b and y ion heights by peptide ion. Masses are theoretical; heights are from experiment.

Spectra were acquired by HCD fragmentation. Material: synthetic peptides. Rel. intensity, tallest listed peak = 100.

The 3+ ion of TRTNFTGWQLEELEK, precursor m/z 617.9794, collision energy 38
(147.113;27) (y_1)
(276.155;21) (y_2)
(310.661;1) (b_5^2)
(359.204;3) (b_3)
(361.185;3) (b_6^2)
(389.239;27) (y_3)
(389.696;1) (b_7^2)
(473.247;42) (b_4)
(482.735;4) (b_8^2)
(518.282;25) (y_4)
(620.315;30) (b_5)
(647.325;36) (y_5)
(721.363;22) (b_6)
(760.409;57) (y_6)
(778.384;100) (b_7)
(888.467;19) (y_7)
(964.464;18) (b_8)
(1092.522;9) (b_9)
(1131.568;6) (y_9)

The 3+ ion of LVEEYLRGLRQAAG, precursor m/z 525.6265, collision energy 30
(213.160;7) (b_2)
(471.286;1) (y_9^2)
(552.817;4) (y_10^2)
(617.339;11) (y_11^2)
(672.379;1) (y_7)
(681.860;100) (y_12^2)
(731.394;32) (y_13^2)

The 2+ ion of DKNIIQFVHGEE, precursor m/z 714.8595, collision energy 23
(148.060;9) (y_1)
(244.129;52) (b_2)
(277.103;3) (y_2)
(334.124;13) (y_3)
(358.172;29) (b_3)
(359.164;2) (y_6^2)
(471.183;76) (y_4)
(471.256;57) (b_4)
(548.301;44) (b_9^2)
(570.252;26) (y_5)
(576.812;13) (b_10^2)
(584.340;48) (b_5)
(593.299;2) (y_10^2)
(641.333;86) (b_11^2)
(657.346;35) (y_11^2)
(712.399;25) (b_6)
(717.320;60) (y_6)
(845.379;66) (y_7)
(859.467;12) (b_7)
(958.463;100) (y_8)
(1071.547;30) (y_9)
(1095.595;13) (b_9)
(1152.616;1) (b_10)
(1185.590;51) (y_10)

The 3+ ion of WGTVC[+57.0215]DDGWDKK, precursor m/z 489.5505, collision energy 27
(138.108;7) (y_2^2)
(147.113;11) (y_1)
(244.108;7) (b_2)
(275.208;33) (y_2)
(288.661;2) (y_4^2)
(317.171;29) (y_5^2)
(345.156;5) (b_3)
(374.685;22) (y_6^2)
(390.235;11) (y_3)
(432.198;2) (y_7^2)
(444.224;7) (b_4)
(512.214;27) (y_8^2)
(561.748;26) (y_9^2)
(576.314;7) (y_4)
(612.272;23) (y_10^2)
(633.336;24) (y_5)
(640.782;100) (y_11^2)
(660.769;2) (b_11^2)
(748.362;16) (y_6)
(863.389;19) (y_7)
(1023.420;19) (y_8)
(1122.488;4) (y_9)

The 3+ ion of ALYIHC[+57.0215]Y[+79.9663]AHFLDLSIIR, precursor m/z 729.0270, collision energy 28
(175.119;11) (y_1)
(185.128;20) (b_2)
(288.203;2) (y_2)
(348.192;43) (b_3)
(461.276;4) (b_4)
(488.319;11) (y_4)
(557.324;10) (y_9^2)
(592.843;2) (y_10^2)
(598.335;19) (b_5)
(601.403;27) (y_5)
(605.249;48) (b_9^2)
(678.783;22) (b_10^2)
(714.358;3) (y_11^2)
(716.430;31) (y_6)
(735.325;11) (b_11^2)
(792.839;17) (b_12^2)
(794.373;39) (y_12^2)
(829.514;41) (y_7)
(849.381;2) (b_13^2)
(862.903;100) (y_13^2)
(919.445;33) (y_14^2)
(976.583;39) (y_8)
(1000.976;32) (y_15^2)
(1072.432;9) (b_8)
(1113.641;6) (y_9)

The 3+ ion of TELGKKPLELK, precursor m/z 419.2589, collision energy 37
(147.113;72) (y_1)
(231.098;80) (b_2)
(260.197;76) (y_2)
(300.192;12) (y_5^2)
(344.182;1) (b_3)
(364.239;3) (y_6^2)
(389.239;23) (y_3)
(456.797;19) (y_8^2)
(502.324;22) (y_4)
(513.340;9) (y_9^2)
(577.861;1) (y_10^2)
(599.376;100) (y_5)
(727.471;28) (y_6)
(855.566;2) (y_7)
(912.588;10) (y_8)

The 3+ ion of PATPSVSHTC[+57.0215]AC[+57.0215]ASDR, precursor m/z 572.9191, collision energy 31
(169.097;52) (b_2)
(175.119;14) (y_1)
(270.145;29) (b_3)
(367.198;2) (b_4)
(377.178;5) (y_3)
(448.215;7) (y_4)
(539.214;7) (y_9^2)
(582.730;14) (y_10^2)
(608.246;9) (y_5)
(632.264;8) (y_11^2)
(675.780;18) (y_12^2)
(679.283;11) (y_6)
(724.306;100) (y_13^2)
(774.830;38) (y_14^2)
(810.349;16) (y_15^2)
(839.313;22) (y_7)
(940.361;25) (y_8)
(1077.420;9) (y_9)
(1164.452;18) (y_10)

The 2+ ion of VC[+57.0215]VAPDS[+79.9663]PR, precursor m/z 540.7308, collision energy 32
(175.119;12) (y_1)
(260.106;100) (b_2)
(272.172;59) (y_2)
(326.129;5) (y_5^2)
(359.175;26) (b_3)
(430.212;6) (b_4)
(439.170;10) (y_3)
(554.197;4) (y_4)
(651.250;51) (y_5)
(722.287;45) (y_6)
(821.355;44) (y_7)
(981.386;4) (y_8)

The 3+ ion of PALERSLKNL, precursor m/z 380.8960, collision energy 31
(132.102;57) (y_1)
(169.097;100) (b_2)
(246.145;45) (y_2)
(282.181;16) (b_3)
(284.166;8) (b_5^2)
(327.682;13) (b_6^2)
(374.240;16) (y_3)
(384.224;17) (b_7^2)
(411.224;6) (b_4)
(430.253;27) (y_7^2)
(486.795;24) (y_8^2)
(505.293;27) (b_9^2)
(522.314;31) (y_9^2)
(567.325;12) (b_5)
(574.356;5) (y_5)
(654.357;23) (b_6)
(730.457;5) (y_6)
(767.441;30) (b_7)
(859.500;59) (y_7)
(895.536;35) (b_8)

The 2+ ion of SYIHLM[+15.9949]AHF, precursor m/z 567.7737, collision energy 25
(166.086;58) (y_1)
(251.103;73) (b_2)
(303.145;16) (y_2)
(364.187;15) (b_3)
(374.182;8) (y_3)
(386.184;85) (y_6^2)
(442.726;93) (y_7^2)
(485.234;91) (b_8^2)
(501.246;35) (b_4)
(521.218;19) (y_4)
(524.258;13) (y_8^2)
(614.330;14) (b_5)
(634.302;56) (y_5)
(761.365;13) (b_6)
(771.361;100) (y_6)
(832.402;18) (b_7)
(884.445;37) (y_7)

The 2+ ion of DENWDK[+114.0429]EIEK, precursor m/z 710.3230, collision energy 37
(147.113;54) (y_1)
(245.077;100) (b_2)
(276.155;40) (y_2)
(359.120;30) (b_3)
(389.239;39) (y_3)
(518.282;42) (y_4)
(531.267;7) (y_7^2)
(760.420;53) (y_5)
(875.447;88) (y_6)
(1061.526;40) (y_7)
(1175.569;12) (y_8)

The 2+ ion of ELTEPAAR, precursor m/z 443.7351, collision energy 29
(175.119;4) (y_1)
(207.627;10) (y_4^2)
(243.134;6) (b_2)
(246.156;3) (y_2)
(317.193;4) (y_3)
(344.182;1) (b_3)
(414.246;100) (y_4)
(543.289;13) (y_5)
(644.336;35) (y_6)